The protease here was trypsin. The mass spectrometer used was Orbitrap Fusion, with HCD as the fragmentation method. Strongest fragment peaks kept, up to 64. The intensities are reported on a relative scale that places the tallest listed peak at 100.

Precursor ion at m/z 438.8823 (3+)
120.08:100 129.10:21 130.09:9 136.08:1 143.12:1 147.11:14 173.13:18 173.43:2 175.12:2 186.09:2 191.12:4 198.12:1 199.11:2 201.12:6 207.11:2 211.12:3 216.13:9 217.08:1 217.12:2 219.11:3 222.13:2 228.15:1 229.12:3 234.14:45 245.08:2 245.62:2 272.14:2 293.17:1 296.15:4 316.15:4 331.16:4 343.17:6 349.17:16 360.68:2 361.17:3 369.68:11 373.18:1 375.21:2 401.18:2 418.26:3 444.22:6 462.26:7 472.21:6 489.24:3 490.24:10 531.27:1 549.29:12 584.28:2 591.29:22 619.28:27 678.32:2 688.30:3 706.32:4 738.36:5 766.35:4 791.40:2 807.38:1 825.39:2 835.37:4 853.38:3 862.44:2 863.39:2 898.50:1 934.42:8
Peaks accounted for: 120.08 [Imm-F] | 234.14 [y2] | 619.28 [b5] | 591.29 [a5] | 129.10 [y1-18] | 173.13 [int SL-28] | 349.17 [y3] | 147.11 [y1] | 549.29 [y5] | 490.24 [b4] | 130.09 [y1-17] | 216.13 [y2-18] | 462.26 [y4] | 343.17 [int ARD] | 472.21 [int ARDE] | 201.12 [int SL] | 738.36 [a6] | 766.35 [b6] | 191.12 [a2] | 316.15 [int SLD] | 331.16 [y3-18] | 835.37 [b7-18] | 853.38 [b7] | 229.12 [int LD] | 219.11 [b2] | 825.39 [a7] | 584.28 [y10^2] | 217.12 [y2-17] | 375.21 [b3] | 401.18 [int RDE] | 272.14 [int RD] | 245.08 [int DE] | 245.62 [b4^2] | 228.15 [int AR] | 217.08 [int DE-28] | 531.27 [y5-18]
Best match: FARDEFSLDSK
Chance of being right: 99%
Formula: C58H87N15O20
Calculated monoisotopic mass: 1313.6252 Da
Precursor error: -0.1 ppm
Intensity explained: 83%
Bond coverage: 10 of 10
Precursor neutral mass: 1313.625 Da
Order not fixed by the main ion series: none